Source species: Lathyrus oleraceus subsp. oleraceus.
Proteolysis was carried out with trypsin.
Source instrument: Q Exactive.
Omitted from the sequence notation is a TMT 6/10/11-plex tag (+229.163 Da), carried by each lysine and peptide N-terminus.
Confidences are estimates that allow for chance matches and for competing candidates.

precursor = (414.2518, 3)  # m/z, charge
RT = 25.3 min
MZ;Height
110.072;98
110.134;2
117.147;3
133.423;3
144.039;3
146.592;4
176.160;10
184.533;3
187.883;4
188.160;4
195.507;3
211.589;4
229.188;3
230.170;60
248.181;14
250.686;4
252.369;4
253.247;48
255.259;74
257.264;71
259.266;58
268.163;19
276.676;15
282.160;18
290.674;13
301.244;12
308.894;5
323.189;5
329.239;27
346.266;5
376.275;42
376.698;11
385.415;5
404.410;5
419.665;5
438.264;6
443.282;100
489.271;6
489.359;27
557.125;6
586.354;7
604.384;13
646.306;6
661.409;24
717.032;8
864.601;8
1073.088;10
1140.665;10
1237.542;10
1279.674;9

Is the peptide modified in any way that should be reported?
Nope.

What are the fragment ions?
376.275 -> y1 +K, 489.359 -> y2 +L, 604.384 -> y3 +D, 661.409 -> y4 +G, 329.239 -> b1 +V, 443.282 -> b2 +N, 290.674 -> b3++ +H, 376.698 -> b5++ +GD, 282.160 -> b3-NH3++, 301.244 -> a1, 110.072 -> Imm-H, 230.170 -> cleaved tag

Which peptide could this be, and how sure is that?
VNHGDLK - 99%

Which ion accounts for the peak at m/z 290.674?
The annotation at m/z 290.674 is b3++, which stands for the first 3 residues (VNH), charge 2+.

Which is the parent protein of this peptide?
Dehydrin (KIW84_011009, A0A9D4YMF5, Pisum sativum), residues 209 to 215.

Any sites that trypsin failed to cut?
No.